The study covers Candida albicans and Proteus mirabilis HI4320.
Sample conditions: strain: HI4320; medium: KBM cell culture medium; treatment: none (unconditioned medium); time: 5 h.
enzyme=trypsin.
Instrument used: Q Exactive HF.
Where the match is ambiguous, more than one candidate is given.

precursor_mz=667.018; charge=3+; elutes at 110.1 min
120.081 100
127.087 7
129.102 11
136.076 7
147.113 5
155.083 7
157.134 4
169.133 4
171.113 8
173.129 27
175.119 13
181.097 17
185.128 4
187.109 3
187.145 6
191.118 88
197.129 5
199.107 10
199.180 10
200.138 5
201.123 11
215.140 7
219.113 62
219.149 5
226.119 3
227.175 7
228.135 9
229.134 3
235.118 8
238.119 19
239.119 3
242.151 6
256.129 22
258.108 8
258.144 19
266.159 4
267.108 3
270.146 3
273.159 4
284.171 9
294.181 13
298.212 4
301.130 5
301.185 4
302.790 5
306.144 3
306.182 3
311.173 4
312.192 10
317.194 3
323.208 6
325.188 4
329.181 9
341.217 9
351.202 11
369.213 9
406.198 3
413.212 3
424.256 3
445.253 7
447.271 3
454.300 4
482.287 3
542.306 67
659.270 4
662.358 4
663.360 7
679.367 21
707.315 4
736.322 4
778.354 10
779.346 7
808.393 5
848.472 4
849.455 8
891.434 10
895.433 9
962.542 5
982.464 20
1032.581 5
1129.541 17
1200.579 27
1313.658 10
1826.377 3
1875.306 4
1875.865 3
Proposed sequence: AFVGPTLIAFSSEHPGAAAR (confidence 99%)
Calculated mass: 1998.0323 Da; Share of listed intensity explained: 67%; Bond coverage: 11 of 19; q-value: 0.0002; Protein match: Large ribosomal subunit protein uL10 (rplJ, B4EYV1); Protein positions: 75-94; Taxon: Proteus mirabilis; Measured neutral mass: 1998.032 Da; Termini: one end was not made by the enzyme
Annotated peaks:
m/z 120.081: imm. F
m/z 191.118: a2
m/z 542.306: y6
m/z 219.113: b2
m/z 1200.579: y12
m/z 256.129: internal GPT
m/z 679.367: y7
m/z 982.464: y10
m/z 238.119: internal GPT-H2O
m/z 1129.541: y11
m/z 181.097: internal PT-H2O
m/z 175.119: y1
m/z 294.181: internal PTL-H2O
m/z 312.192: internal PTL
m/z 199.107: internal PT
m/z 1313.658: y13
m/z 199.180: internal LI-CO
m/z 895.433: y9
m/z 369.213: internal GPTL
m/z 235.118: internal HP
m/z 171.113: internal PT-CO
m/z 127.087: internal GP-CO
m/z 227.175: internal LI
m/z 445.253: y5
m/z 215.140: internal TL
m/z 155.083: internal GP
m/z 187.145: internal TL-CO
m/z 197.129: internal TL-H2O
m/z 157.134: internal IA-CO
m/z 185.128: internal IA
m/z 298.212: internal LIA
m/z 267.108: internal EH
m/z 226.119: internal PGA
m/z 306.144: internal AFS
m/z 317.194: y3